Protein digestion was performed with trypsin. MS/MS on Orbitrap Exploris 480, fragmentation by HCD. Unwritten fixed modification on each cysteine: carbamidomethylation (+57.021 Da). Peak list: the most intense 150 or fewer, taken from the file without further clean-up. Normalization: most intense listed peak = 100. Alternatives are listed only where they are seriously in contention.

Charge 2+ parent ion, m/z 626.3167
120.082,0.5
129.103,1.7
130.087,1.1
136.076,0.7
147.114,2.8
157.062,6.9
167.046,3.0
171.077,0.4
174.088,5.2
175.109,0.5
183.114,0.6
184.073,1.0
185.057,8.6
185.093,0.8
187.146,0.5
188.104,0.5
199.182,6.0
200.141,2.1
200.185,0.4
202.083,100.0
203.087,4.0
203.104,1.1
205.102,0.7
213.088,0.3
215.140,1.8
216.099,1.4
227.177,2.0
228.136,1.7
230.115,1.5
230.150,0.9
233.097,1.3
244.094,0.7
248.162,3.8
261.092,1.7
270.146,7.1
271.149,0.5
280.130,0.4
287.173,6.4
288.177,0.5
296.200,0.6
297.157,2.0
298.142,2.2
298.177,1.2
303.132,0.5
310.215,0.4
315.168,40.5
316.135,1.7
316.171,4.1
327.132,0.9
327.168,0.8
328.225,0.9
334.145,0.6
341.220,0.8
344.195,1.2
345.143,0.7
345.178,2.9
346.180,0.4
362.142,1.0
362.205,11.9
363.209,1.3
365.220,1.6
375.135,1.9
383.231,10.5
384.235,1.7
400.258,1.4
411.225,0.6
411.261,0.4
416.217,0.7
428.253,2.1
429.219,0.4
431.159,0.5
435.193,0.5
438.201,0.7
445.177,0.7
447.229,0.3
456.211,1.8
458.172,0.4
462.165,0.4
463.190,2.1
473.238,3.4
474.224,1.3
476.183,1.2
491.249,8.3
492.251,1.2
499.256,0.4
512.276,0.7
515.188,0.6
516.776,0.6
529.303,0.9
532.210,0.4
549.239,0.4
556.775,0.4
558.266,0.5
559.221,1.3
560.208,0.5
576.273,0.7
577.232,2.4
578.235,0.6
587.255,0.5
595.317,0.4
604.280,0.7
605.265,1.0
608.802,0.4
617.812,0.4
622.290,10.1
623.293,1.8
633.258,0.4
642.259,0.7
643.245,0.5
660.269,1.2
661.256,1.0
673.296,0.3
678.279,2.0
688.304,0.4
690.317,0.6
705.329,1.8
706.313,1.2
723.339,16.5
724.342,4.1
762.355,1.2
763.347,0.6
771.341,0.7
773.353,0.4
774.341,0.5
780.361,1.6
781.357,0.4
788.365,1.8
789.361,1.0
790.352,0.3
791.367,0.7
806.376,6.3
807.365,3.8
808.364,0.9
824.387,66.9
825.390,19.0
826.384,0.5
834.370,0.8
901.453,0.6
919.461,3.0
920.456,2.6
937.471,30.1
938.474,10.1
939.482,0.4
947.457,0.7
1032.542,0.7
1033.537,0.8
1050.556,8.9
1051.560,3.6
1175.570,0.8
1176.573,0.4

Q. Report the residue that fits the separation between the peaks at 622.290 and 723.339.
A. The interval measures 101.049 and matches threonine (T), residue mass 101.048.

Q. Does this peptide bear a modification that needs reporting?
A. Nope.

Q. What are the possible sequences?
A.
1. SNLITTMENTK (confidence 0.99)

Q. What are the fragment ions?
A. 129.103 = y1-H2O; 130.087 = y1-NH3; 147.114 = y1; 174.088 = a2; 175.109 = internal TT-CO; 184.073 = b2-H2O; 185.057 = b2-NH3; 185.093 = internal TT-H2O; 187.146 = internal IT-CO; 188.104 = internal NT-CO; 199.182 = internal LI-CO; 200.141 = internal NL-CO; 200.185 = internal LI-CO 13C; 202.083 = b2; 203.087 = b2 13C; 203.104 = internal TT; 205.102 = internal TM-CO; 215.140 = internal IT; 216.099 = internal NT; 227.177 = internal LI; 228.136 = internal NL; 230.150 = y2-H2O; 233.097 = internal TM; 244.094 = internal EN; 248.162 = y2; 261.092 = internal ME; 287.173 = a3; 288.177 = a3 13C; 297.157 = b3-H2O; 298.142 = b3-NH3; 303.132 = y5-NH3++; 310.215 = internal LIT-H2O; 315.168 = b3; 316.135 = internal TTM-H2O; 316.171 = b3 13C; 327.132 = internal ENT-H2O; 328.225 = internal LIT; 334.145 = internal TTM; 341.220 = internal NLI; 344.195 = y3-H2O; 345.143 = internal ENT; 345.178 = y3-NH3; 346.180 = y3-NH3 13C; 362.142 = internal TME; 362.205 = y3; 363.209 = y3 13C; 375.135 = internal MEN; 400.258 = a4; 411.225 = b4-NH3; 428.253 = b4; 447.229 = internal ITTM; 463.190 = internal TTME; 473.238 = y4-H2O; 474.224 = y4-NH3; 476.183 = internal TMEN; 491.249 = y4; 492.251 = y4 13C; 512.276 = b5-NH3; 516.776 = y9-H2O++; 529.303 = b5; 604.280 = y5-H2O; 605.265 = y5-NH3; 617.812 = precursor-NH3++; 622.290 = y5; 623.293 = y5 13C; 705.329 = y6-H2O; 706.313 = y6-NH3; 723.339 = y6; 724.342 = y6 13C; 806.376 = y7-H2O; 807.365 = y7-NH3; 808.364 = y7-NH3 13C; 824.387 = y7; 825.390 = y7 13C; 919.461 = y8-H2O; 937.471 = y8; 938.474 = y8 13C; 939.482 = y8 13C2; 1032.542 = y9-H2O; 1033.537 = y9-NH3; 1050.556 = y9; 1051.560 = y9 13C

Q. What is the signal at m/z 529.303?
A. m/z 529.303 represents b5, namely the first 5 residues (SNLIT), charge 1+.

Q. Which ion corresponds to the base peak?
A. The peak at m/z 202.083 is the ion b2, which here means the first 2 residues (SN), charge 1+.

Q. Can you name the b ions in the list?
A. b2, b3, b4 and b5.

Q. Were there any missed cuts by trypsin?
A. None present.